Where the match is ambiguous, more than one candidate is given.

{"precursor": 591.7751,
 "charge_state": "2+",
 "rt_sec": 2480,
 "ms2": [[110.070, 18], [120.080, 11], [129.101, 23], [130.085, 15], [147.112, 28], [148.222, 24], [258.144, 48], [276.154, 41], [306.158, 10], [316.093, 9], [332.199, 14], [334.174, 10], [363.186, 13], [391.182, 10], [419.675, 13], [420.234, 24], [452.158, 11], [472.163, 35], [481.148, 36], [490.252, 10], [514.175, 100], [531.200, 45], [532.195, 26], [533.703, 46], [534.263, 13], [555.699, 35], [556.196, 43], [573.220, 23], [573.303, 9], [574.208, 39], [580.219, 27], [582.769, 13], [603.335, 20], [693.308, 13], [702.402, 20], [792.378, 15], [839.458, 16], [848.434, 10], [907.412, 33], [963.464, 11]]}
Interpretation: DC[Nethylmaleimide]HVIVDEK
Confidence: secure, 99%
Molecular formula: C50H79N13O18S
Monoisotopic mass: 1181.5387 Da
Share of listed intensity explained: 45%
Bond coverage: 8 of 8
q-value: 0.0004
Interpreted peaks:
m/z 147.112: y1
m/z 276.154: y2
m/z 391.182: y3
m/z 490.252: y4
m/z 603.335: y5
m/z 702.402: y6
m/z 839.458: y7
m/z 420.234: y7++
m/z 534.263: y8++
m/z 481.148: b3
m/z 580.219: b4
m/z 693.308: b5
m/z 792.378: b6
m/z 907.412: b7
m/z 129.101: y1-H2O
m/z 130.085: y1-NH3
m/z 258.144: y2-H2O
m/z 316.093: a2
m/z 582.769: parent-H2O++
m/z 110.070: immonium H

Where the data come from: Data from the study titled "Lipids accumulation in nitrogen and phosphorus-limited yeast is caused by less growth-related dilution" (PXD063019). Organisms in this study: Yarrowia lipolytica and Rhodotorula toruloides. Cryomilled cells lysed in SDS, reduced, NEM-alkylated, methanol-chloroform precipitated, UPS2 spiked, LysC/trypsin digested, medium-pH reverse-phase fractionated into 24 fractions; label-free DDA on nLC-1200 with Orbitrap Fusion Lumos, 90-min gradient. The sample: strain: IFO0880; material: cells; method: label-free data-dependent acquisition, Orbitrap Fusion Lumos. Proteins were subjected to digestion with trypsin. Fragmentation was carried out by HCD.